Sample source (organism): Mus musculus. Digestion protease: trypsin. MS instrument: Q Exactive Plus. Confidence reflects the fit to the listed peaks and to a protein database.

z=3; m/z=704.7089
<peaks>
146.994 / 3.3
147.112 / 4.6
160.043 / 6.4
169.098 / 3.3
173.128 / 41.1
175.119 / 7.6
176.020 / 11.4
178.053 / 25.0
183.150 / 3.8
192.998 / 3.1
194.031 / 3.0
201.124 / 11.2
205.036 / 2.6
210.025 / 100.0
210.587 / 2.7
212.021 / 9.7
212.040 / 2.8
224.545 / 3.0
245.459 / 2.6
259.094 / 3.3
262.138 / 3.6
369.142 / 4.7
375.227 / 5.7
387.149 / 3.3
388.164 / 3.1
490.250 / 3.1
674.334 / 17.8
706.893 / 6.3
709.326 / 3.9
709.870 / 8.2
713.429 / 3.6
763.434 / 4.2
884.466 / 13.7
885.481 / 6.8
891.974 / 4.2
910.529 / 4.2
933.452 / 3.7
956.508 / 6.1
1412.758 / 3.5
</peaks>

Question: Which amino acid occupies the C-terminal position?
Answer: It is lysine (K).

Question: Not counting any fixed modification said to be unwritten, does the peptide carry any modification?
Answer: Yes, modified as follows: deamidation on N16.

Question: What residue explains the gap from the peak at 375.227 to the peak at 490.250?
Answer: The gap equals 115.023 and corresponds to asparagine (N) with deamidation, which has a residue mass of 115.027.

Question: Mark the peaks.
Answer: 147.112 is y1 +K, 262.138 is y2 +D, 375.227 is y3 +I, 490.250 is y4 +N[+0.9840], 674.334 is y6 +PS, 884.466 is y8 +PI, 1412.758 is y13, 706.893 is y13 2+, 763.434 is y14 2+ +L, 891.974 is y16 2+ +EQ, 956.508 is y17 2+ +E, 201.124 is b2 +SI, 173.128 is a2, 369.142 is int. EEQ-H2O, 387.149 is int. EEQ

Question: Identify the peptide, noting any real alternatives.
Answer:
1. SIEEQLGTEIKPIPSN[+0.9840]IDK	98%

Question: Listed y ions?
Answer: y1, y2, y3, y4, y6, y8, y13, y14, y16 and y17.

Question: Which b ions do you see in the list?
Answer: b2.